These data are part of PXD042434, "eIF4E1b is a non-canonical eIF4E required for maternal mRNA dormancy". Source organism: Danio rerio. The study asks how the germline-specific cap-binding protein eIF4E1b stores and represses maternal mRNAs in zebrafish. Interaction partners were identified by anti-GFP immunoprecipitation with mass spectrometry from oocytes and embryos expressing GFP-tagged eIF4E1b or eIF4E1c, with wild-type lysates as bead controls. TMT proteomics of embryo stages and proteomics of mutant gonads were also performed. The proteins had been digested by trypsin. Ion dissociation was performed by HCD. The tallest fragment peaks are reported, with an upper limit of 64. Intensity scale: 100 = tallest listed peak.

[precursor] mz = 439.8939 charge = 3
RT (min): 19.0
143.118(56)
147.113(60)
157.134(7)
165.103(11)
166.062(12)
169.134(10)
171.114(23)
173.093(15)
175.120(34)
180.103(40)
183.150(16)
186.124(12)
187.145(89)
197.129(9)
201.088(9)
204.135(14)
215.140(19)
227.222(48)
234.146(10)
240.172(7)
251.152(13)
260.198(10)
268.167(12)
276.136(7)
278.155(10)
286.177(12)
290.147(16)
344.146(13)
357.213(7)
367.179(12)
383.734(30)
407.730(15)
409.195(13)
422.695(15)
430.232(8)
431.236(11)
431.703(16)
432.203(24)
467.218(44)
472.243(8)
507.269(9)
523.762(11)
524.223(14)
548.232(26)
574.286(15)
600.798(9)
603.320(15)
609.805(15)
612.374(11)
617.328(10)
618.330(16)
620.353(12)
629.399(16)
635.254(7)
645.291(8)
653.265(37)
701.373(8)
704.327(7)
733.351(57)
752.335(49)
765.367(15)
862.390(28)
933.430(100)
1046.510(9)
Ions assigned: 175.120 [y1 +R] | 290.147 [y2 +D] | 548.232 [y4 +EE] | 733.351 [y6 +GK] | 367.179 [y6++] | 862.390 [y7 +E] | 431.703 [y7++] | 933.430 [y8 +A] | 467.218 [y8++] | 1046.510 [y9 +I] | 523.762 [y9++] | 574.286 [y10++ +T] | 609.805 [y11++ +A] | 171.114 [b2 +VA] | 422.695 [y7-H2O++] | 600.798 [y11-H2O++] | 143.118 [a2] | 268.167 [int ATI-H2O] | 286.177 [int ATI]
ID: VATIAEGKEEDR - confident
Modified residues: none; Backbone bonds with an ion: 9 of 11; Organism: Danio rerio; Measured neutral mass: 1316.660 Da
Probably co-isolated: KVEDMMK/2 at m/z 440.72, with 147.113 [y1] | 278.155 [y2] | 357.213 [b3] | 409.195 [y3] | 472.243 [b4] | 524.223 [y4] | 653.265 [y5] | 752.335 [y6]